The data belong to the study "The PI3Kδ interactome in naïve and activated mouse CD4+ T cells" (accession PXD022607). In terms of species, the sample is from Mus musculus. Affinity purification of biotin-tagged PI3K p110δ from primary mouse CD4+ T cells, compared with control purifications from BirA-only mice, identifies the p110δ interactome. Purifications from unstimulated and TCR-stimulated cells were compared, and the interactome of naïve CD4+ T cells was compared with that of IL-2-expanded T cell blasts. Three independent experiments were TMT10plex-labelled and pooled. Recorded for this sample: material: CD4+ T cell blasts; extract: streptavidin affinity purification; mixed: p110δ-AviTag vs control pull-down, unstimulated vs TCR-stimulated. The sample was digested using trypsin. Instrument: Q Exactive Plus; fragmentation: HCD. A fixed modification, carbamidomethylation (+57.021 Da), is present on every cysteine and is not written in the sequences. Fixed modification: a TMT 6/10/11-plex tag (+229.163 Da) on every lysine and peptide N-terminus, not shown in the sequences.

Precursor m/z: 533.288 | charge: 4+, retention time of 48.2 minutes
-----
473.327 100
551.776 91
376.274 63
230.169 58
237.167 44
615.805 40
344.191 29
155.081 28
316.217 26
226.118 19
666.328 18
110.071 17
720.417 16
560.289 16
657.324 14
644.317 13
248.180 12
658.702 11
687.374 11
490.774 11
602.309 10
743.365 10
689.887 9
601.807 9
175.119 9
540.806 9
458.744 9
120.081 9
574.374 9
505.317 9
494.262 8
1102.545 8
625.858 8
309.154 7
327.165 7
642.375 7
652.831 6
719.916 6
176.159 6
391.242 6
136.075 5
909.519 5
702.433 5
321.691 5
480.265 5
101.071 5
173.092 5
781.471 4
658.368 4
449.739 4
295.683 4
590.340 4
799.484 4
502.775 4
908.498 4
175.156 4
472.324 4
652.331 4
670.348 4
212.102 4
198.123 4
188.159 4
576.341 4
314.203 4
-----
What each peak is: 376.274 -> y_1 +K, 473.327 -> y_2 +P, 237.167 -> y_2(2+), 574.374 -> y_3 +T, 702.433 -> y_5 +GA, 799.484 -> y_6 +P, 687.374 -> b_3 +RWD, 344.191 -> b_3(2+), 458.744 -> b_5(2+) +QT, 494.262 -> b_6(2+) +A, 1102.545 -> b_7 +D, 551.776 -> b_7(2+), 615.805 -> b_8(2+) +Q, 666.328 -> b_9(2+) +T, 743.365 -> b_11(2+) +PG, 314.203 -> y_4-18(2+), 781.471 -> y_6-18, 391.242 -> y_6-18(2+), 670.348 -> b_3-17, 449.739 -> b_5-18(2+), 657.324 -> b_9-18(2+), 155.081 -> PG internal, 173.092 -> TA internal, 226.118 -> PGA internal, 309.154 -> QTP-18 internal, 327.165 -> QTP internal, 101.071 -> Imm-Q, 230.169 -> tag ion
Plausible peptides:
1. RWDQTADQTPGATPK, probability 0.99
Mods: only the fixed ones | Bond coverage: 11 of 14 | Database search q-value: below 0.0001 | Protein: Splicing factor 3B subunit 1 (Sf3b1, Q99NB9) | Location: 199-213 | Species: Mus musculus | Observed mass: 2129.123 Da | Residues the ladder does not order: R1-D3, Q4-T5